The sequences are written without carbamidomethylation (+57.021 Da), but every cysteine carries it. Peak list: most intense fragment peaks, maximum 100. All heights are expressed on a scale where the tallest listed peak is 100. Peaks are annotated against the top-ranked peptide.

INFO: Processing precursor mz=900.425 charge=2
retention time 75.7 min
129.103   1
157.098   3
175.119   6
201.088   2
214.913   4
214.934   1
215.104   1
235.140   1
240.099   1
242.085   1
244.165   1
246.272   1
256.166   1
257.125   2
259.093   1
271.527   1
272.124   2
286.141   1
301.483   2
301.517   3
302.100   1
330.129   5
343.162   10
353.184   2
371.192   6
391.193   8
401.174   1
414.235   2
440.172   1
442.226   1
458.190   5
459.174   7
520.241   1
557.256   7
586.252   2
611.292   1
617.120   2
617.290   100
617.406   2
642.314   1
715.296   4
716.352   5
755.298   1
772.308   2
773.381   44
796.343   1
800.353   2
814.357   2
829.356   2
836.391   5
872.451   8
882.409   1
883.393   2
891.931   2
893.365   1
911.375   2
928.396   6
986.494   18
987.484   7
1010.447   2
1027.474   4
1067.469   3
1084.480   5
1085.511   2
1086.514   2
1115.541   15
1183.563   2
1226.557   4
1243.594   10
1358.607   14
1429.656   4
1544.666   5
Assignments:
ion	m/z
a2	129.103
b2	157.098
y1	175.119
internal VD	215.104
b3	256.166
internal GVD	272.124
internal VDA	286.141
internal DAD	302.100
internal ENV	343.162
b4-18	353.184
b4	371.192
y3	391.193
a5	414.235
b5	442.226
y4	520.241
b6	557.256
y5	617.290
y6	716.352
y7	773.381
b8-18	796.343
b8	814.357
y8	872.451
b9-17	911.375
b9	928.396
y9	986.494
b10-17	1010.447
b10	1027.474
b11-17	1067.469
b11	1084.480
y10	1115.541
b12	1183.563
y11-17	1226.557
y11	1243.594
y12	1358.607
y13	1429.656
y14	1544.666
Peptide call: VGVDADQENVGVPESER
Chance of being right: 0.99
Chemical formula: C73H118N22O31 | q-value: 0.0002

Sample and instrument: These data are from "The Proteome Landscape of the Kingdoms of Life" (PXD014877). Experimental condition: organism: Gallus gallus; fraction: high-pH fraction 7. Protease: trypsin. MS/MS on Q Exactive, fragmentation by HCD.